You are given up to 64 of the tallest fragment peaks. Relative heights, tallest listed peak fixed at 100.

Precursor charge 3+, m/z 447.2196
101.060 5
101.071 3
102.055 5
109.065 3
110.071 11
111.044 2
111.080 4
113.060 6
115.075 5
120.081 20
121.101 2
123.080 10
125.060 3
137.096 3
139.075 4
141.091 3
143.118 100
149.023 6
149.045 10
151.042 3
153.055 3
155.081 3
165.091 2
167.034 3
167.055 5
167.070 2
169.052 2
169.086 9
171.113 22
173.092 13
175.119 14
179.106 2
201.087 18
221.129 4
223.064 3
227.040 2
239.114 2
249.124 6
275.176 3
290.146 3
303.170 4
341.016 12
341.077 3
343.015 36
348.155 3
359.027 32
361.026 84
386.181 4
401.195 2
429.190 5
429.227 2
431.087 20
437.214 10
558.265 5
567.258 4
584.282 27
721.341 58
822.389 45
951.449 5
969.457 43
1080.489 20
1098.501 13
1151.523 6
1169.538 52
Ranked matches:
#1 GLAEFTHFFDR (prob. 99%)
Molecular formula: C63H86N16O17
Mass error: +1.0 ppm
Fragment assignments: y1 175.119 | y2 290.146 | y3 437.214 | y4 584.282 | y5 721.341 | y6 822.389 | y7 969.457 | y8 1098.501 | y9 1169.538 | b2 171.113 | y4-NH3 567.258 | y7-H2O 951.449 | y8-H2O 1080.489 | y9-H2O 1151.523 | a2 143.118 | int AE-CO 173.092 | int AE 201.087 | int FT-CO 221.129 | int TH 239.114 | int FT 249.124 | int AEF 348.155 | int FTH 386.181 | immonium E 102.055 | immonium H 110.071 | immonium F 120.081

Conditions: Sample species: Nicotiana benthamiana. Sample details: material: leaf nuclear fractions and isolated Cajal bodies; extract: fluorescence-activated sorted nuclei and particles, crosslink reversed; method: label-free, Orbitrap Exploris 480, top20 HCD; pooled peak list. The protein sample was treated with trypsin for digestion. Fragment m/z values are singly charged equivalents where a charge could be assigned, and as recorded otherwise.